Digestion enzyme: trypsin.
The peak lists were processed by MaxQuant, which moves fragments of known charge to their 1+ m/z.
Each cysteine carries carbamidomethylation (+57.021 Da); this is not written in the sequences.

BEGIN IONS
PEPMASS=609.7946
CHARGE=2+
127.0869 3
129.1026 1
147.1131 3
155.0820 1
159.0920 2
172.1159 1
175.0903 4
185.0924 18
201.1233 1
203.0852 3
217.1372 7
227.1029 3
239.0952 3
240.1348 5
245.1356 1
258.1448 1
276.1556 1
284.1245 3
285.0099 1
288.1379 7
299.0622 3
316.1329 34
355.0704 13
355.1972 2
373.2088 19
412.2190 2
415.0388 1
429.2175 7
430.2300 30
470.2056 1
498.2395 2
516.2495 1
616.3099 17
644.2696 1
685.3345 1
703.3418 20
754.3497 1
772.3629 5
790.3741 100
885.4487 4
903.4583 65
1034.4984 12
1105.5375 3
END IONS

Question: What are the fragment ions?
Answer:
147.1131: y1
276.1556: y2
373.2088: y3
430.2300: y4
616.3099: y5
703.3418: y6
790.3741: y7
903.4583: y8
1034.4984: y9
1105.5375: y10
185.0924: b2
316.1329: b3
429.2175: b4
516.2495: b5
129.1026: y1-H2O
258.1448: y2-H2O
355.1972: y3-H2O
412.2190: y4-H2O
685.3345: y6-H2O
772.3629: y7-H2O
885.4487: y8-H2O
498.2395: b5-H2O
288.1379: a3
127.0869: int(GP-CO)
155.0820: int(GP)
175.0903: int(AM-CO)
201.1233: int(IS)
203.0852: int(AM)
227.1029: int(PE)
284.1245: int(GPE)
470.2056: int(WGPE)
159.0920: Imm-W

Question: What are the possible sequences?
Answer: [Acetyl]-AAMISSWGPEK
Confidence: 0.99
Alternatives: none found

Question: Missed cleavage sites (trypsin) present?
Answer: Missed cleavages: none.

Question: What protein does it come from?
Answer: Signal recognition particle 19 kDa protein (LOC113500673, A0A7E5WA30, Trichoplusia ni), residues 2 to 12.

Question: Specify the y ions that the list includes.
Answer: y1, y2, y3, y4, y5, y6, y7, y8, y9 and y10.